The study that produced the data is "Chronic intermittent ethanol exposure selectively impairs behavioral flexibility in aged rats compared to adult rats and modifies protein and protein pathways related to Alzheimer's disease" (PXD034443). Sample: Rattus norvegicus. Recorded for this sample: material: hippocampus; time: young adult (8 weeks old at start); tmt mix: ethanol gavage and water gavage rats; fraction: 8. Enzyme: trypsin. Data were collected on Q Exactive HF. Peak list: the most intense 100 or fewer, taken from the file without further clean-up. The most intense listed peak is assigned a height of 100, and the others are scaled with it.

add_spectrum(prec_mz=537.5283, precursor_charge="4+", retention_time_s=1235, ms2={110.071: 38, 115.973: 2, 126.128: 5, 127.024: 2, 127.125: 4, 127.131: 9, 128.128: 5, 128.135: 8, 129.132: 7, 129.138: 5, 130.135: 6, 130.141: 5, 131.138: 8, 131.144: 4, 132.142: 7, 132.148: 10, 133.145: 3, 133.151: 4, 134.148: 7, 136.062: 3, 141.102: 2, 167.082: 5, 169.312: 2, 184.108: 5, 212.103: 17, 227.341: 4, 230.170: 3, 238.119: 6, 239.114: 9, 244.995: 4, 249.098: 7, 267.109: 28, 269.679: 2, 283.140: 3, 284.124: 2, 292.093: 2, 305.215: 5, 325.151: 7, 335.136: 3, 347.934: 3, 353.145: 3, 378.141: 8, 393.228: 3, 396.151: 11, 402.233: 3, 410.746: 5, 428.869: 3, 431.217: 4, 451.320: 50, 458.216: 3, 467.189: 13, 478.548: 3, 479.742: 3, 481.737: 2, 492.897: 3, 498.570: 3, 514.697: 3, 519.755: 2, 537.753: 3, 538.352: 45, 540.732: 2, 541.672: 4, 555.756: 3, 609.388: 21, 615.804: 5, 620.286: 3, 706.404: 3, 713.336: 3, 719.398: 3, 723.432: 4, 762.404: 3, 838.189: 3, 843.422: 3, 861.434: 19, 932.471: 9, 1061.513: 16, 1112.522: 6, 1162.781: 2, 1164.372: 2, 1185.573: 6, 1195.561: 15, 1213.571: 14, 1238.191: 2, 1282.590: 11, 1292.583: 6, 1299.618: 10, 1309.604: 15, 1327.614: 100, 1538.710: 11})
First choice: HEEAPGHRPTTNPNASK(+304.21)
Assignment confidence: high
Runners-up: none
PTMs: a TMTpro tag on K17 | Chemical formula: C84[13C]7H144N28[15N]2O30 | Share of listed intensity explained: 69% | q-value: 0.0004 | Protein match: Cysteine and glycine-rich protein 1 (Csrp1, P47875) | Location: 92-108 | Protein's organism: Rattus norvegicus | Order not fixed by the main ion series: H1-E2, P5-T10
Matched peaks: 1327.614 (b12), 451.320 (y1), 110.071 (imm(H)), 267.109 (b2), 609.388 (y3), 212.103 (internal NP), 1195.561 (b11-H2O), 1309.604 (b12-H2O), 1213.571 (b11), 467.189 (b4), 396.151 (b3), 1538.710 (b14), 132.148 (reporter ion), 1299.618 (a12), 239.114 (a2), 127.131 (reporter ion), 131.138 (reporter ion), 378.141 (b3-H2O), 128.135 (reporter ion), 134.148 (reporter ion), 132.142 (reporter ion), 249.098 (b2-H2O), 129.132 (reporter ion), 1112.522 (b10), 1185.573 (a11), 130.135 (reporter ion), 130.141 (reporter ion), 184.108 (internal NP-CO), 410.746 (y5²⁺), 128.128 (reporter ion), 126.128 (reporter ion), 305.215 (tag ion), 129.138 (reporter ion), 127.125 (reporter ion), 723.432 (y4), 133.151 (reporter ion), 131.144 (reporter ion), 402.233 (y5-NH3²⁺), 283.140 (internal PNA), 133.145 (reporter ion), 706.404 (y4-NH3), 269.679 (y2²⁺)